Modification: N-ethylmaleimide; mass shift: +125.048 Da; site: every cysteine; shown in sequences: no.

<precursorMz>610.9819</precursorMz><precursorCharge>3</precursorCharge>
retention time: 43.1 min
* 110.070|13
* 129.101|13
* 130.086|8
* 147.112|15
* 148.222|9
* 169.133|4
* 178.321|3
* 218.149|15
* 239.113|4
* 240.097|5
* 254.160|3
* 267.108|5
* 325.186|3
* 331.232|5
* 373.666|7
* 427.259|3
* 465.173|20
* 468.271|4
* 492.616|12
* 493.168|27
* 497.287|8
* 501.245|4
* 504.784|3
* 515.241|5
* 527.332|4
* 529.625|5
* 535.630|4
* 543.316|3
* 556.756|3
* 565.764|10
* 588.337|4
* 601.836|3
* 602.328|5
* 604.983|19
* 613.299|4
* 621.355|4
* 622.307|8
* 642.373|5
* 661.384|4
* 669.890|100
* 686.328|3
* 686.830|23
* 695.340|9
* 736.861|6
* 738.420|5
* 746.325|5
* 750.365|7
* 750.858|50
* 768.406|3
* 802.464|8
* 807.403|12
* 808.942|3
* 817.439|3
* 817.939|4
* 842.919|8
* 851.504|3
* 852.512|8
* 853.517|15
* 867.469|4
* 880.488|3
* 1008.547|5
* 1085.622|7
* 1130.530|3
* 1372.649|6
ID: (pyro)-QDEHPRPSVTLEQLAK, very strong, 99%
Molecular formula: C79H127N23O27; Calculated monoisotopic mass: 1829.9272 Da; Share of listed intensity explained: 76%; Measured neutral mass: 1829.924 Da
Assignments: 110.070 (imm. H), 129.101 (y1-H2O), 130.086 (y1-NH3), 147.112 (y1), 218.149 (y2), 239.113 (internal EH-CO), 254.160 (internal PR), 267.108 (internal EH), 331.232 (y3), 373.666 (b6^2), 465.173 (a4), 492.616 (y13^3), 493.168 (b4), 515.241 (b9^2), 535.630 (y14^3), 543.316 (y10^2), 556.756 (b10-H2O^2), 565.764 (b10^2), 588.337 (y5), 604.983 (parent-H2O^3), 613.299 (b11-H2O^2), 621.355 (y11^2), 622.307 (b11^2), 661.384 (y12-NH3^2), 669.890 (y12^2), 686.830 (b12^2), 738.420 (y13^2), 746.325 (b6), 750.858 (b13^2), 802.464 (y7), 807.403 (b14^2), 842.919 (b15^2), 1085.622 (y10), 1130.530 (b10), 1372.649 (b12)

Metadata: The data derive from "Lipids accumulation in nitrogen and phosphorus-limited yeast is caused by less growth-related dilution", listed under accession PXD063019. The study covers Yarrowia lipolytica and Rhodotorula toruloides. Sample conditions: strain: IFO0880; material: cells; method: label-free data-dependent acquisition, Orbitrap Fusion Lumos. The digestion used trypsin. Fragmentation was done with HCD.